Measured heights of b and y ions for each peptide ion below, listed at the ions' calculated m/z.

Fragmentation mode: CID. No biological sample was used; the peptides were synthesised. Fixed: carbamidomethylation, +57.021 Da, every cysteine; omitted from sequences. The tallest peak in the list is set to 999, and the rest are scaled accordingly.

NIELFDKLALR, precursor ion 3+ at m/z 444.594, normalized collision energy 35
175.119	3 (y1)
180.124	1 (y3++)
228.134	108 (b2)
236.666	8 (y4++)
288.203	21 (y2)
300.713	4 (y5++)
357.177	10 (b3)
358.227	10 (y6++)
359.240	44 (y3)
430.729	9 (b7++)
431.761	26 (y7++)
470.261	6 (b4)
472.324	15 (y4)
488.303	62 (y8++)
522.790	5 (b9++)
552.824	999 (y9++)
579.332	1 (b10++)
600.419	3 (y5)
609.366	44 (y10++)
617.329	3 (b5)
732.356	3 (b6)
860.451	9 (b7)
862.515	1 (y7)
973.535	1 (b8)
975.599	1 (y8)

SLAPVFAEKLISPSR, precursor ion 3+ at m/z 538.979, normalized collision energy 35
175.119	1 (y1)
180.106	1 (y3++)
201.123	91 (b2)
223.622	2 (y4++)
262.151	1 (y2)
272.160	54 (b3)
280.164	6 (y5++)
336.706	1 (y6++)
359.204	10 (y3)
369.213	2 (b4)
400.753	3 (y7++)
446.236	43 (y4)
465.274	3 (y8++)
468.282	4 (b5)
500.793	8 (y9++)
528.808	15 (b10++)
559.320	18 (y5)
574.327	9 (y10++)
615.350	6 (b6)
623.861	5 (y11++)
628.866	8 (b12++)
672.388	543 (y12++)
672.404	543 (y6)
677.392	1 (b13++)
686.387	7 (b7)
707.906	999 (y13++)
720.909	1 (b14++)
764.448	4 (y14++)
800.499	1 (y7)
815.430	3 (b8)
929.541	1 (y8)
943.525	3 (b9)
1000.579	1 (y9)
1056.609	8 (b10)
1147.647	1 (y10)
1169.693	1 (b11)
1256.725	1 (b12)

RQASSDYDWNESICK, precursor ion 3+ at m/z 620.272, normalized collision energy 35
222.122	7 (b4++)
254.133	8 (y4++)
285.167	31 (b2)
307.143	140 (y2)
323.151	25 (b6++)
356.204	43 (b3)
404.683	44 (b7++)
420.228	110 (y3)
443.236	34 (b4)
462.196	138 (b8++)
468.716	70 (y7++)
507.260	287 (y4)
526.229	154 (y8++)
530.268	56 (b5)
555.236	456 (b9++)
607.761	93 (y9++)
612.257	999 (b10++)
636.302	159 (y5)
645.295	90 (b6)
665.274	35 (y10++)
676.779	187 (b11++)
708.790	23 (y11++)
720.295	166 (b12++)
750.345	278 (y6)
752.306	110 (y12++)
776.837	158 (b13++)
787.825	26 (y13++)
808.358	123 (b7)
851.854	55 (y14++)
856.852	358 (b14++)
923.385	165 (b8)
936.424	68 (y7)
1051.451	49 (y8)
1109.465	27 (b9)
1214.515	4 (y9)
1416.574	1 (y11)
1439.582	2 (b12)

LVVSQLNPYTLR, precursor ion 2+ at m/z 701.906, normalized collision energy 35
213.160	82 (b2)
288.203	88 (y2)
312.228	112 (b3)
382.208	22 (y6++)
389.251	168 (y3)
399.260	58 (b4)
527.319	638 (b5)
546.296	52 (y9++)
552.314	76 (y4)
595.830	559 (y10++)
640.403	415 (b6)
645.364	77 (y11++)
649.367	976 (y5)
754.446	428 (b7)
763.410	999 (y6)
851.499	26 (b8)
876.494	677 (y7)
1004.552	163 (y8)
1014.562	76 (b9)
1091.584	479 (y9)
1115.609	52 (b10)
1190.653	147 (y10)
1228.694	77 (b11)

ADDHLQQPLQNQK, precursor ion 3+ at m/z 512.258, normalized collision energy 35
147.113	3 (y1)
187.071	22 (b2)
195.111	1 (y3++)
220.082	1 (b4++)
259.140	10 (y4++)
275.171	10 (y2)
302.098	4 (b3)
315.682	5 (y5++)
340.654	102 (b6++)
364.208	886 (y6++)
389.214	79 (y3)
404.683	909 (b7++)
428.238	89 (y7++)
439.157	30 (b4)
453.209	189 (b8++)
492.267	24 (y8++)
509.751	1 (b9++)
517.273	147 (y4)
548.809	8 (y9++)
552.241	28 (b5)
573.781	81 (b10++)
617.339	10 (y10++)
630.357	99 (y5)
630.802	99 (b11++)
674.852	34 (y11++)
680.300	246 (b6)
694.831	60 (b12++)
727.410	999 (y6)
732.365	18 (y12++)
808.358	351 (b7)
855.468	22 (y7)
905.411	1 (b8)
983.527	1 (y8)
1018.495	6 (b9)
1096.611	1 (y9)
1146.554	1 (b10)
1260.597	1 (b11)

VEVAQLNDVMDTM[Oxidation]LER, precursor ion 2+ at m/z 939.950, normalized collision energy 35
304.162	48 (y2)
328.187	41 (b3)
399.224	39 (b4)
417.246	100 (y3)
505.736	18 (y8++)
527.282	62 (b5)
564.281	109 (y4)
620.271	7 (y10++)
640.366	175 (b6)
665.329	207 (y5)
676.813	34 (y11++)
740.842	86 (y12++)
754.409	77 (b7)
776.361	167 (y13++)
780.356	489 (y6)
825.895	253 (y14++)
869.436	185 (b8)
890.416	57 (y15++)
911.396	999 (y7)
968.505	239 (b9)
1010.465	317 (y8)
1099.545	173 (b10)
1125.491	362 (y9)
1214.572	128 (b11)
1239.534	822 (y10)
1315.620	72 (b12)
1352.618	448 (y11)
1462.655	80 (b13)
1480.677	209 (y12)
1551.714	128 (y13)
1575.739	64 (b14)
1650.783	24 (y14)
1704.782	121 (b15)

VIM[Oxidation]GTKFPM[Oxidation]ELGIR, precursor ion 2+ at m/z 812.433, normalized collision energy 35
288.203	41 (y2)
345.224	64 (y3)
360.195	71 (b3)
397.217	4 (b7++)
416.223	47 (y7++)
417.217	30 (b4)
458.309	219 (y4)
518.264	120 (b5)
519.262	30 (b9++)
587.351	45 (y5)
604.329	21 (y10++)
632.840	106 (y11++)
640.325	9 (b11++)
646.359	115 (b6)
668.836	17 (b12++)
706.357	776 (y12++)
725.378	20 (b13++)
734.387	44 (y6)
762.899	187 (y13++)
793.428	411 (b7)
831.439	909 (y7)
890.480	19 (b8)
978.508	999 (y8)
1037.516	22 (b9)
1106.603	346 (y9)
1166.558	99 (b10)
1207.650	83 (y10)
1264.672	213 (y11)
1279.642	30 (b11)
1336.664	4 (b12)
1411.707	30 (y12)
1449.748	52 (b13)

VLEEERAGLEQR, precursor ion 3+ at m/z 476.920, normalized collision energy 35
152.092	1 (y2++)
175.119	6 (y1)
213.160	473 (b2)
216.614	4 (y3++)
273.156	10 (y4++)
301.666	8 (y5++)
303.178	94 (y2)
337.185	5 (y6++)
342.202	63 (b3)
378.698	21 (b6++)
414.217	33 (b7++)
415.236	76 (y7++)
432.220	69 (y3)
442.727	30 (b8++)
479.757	22 (y8++)
563.791	25 (b10++)
600.288	362 (b5)
602.326	43 (y5)
608.799	999 (y10++)
665.341	553 (y11++)
673.363	27 (y6)
756.389	5 (b6)
827.426	4 (b7)
829.464	1 (y7)
884.447	11 (b8)
997.531	2 (b9)
1126.574	1 (b10)